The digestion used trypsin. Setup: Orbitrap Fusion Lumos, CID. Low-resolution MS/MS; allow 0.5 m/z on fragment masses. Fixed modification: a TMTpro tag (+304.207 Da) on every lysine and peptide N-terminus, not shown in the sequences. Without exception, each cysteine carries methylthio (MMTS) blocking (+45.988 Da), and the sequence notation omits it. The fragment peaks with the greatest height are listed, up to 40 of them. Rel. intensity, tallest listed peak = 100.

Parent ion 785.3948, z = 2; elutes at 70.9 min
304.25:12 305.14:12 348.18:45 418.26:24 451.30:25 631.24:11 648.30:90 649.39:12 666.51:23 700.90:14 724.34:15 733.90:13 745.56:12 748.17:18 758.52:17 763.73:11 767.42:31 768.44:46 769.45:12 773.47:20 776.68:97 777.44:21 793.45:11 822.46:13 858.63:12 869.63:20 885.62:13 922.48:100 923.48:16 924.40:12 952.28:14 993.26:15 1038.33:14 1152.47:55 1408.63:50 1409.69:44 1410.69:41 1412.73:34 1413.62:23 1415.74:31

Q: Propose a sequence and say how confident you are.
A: {"INNFEPNCLR": "99%"}

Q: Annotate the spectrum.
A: y5 648.30, y7 924.40, y8 1038.33, y9 1152.47, b1 418.26, b4 793.45, b5 922.48, y5-NH3 631.24, p-H2O 2+ 776.68, y5 M+1 649.39, b5 M+1 923.48

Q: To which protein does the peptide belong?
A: Liprin-beta-1 (PPFIBP1, Q86W92), residues 781 to 790.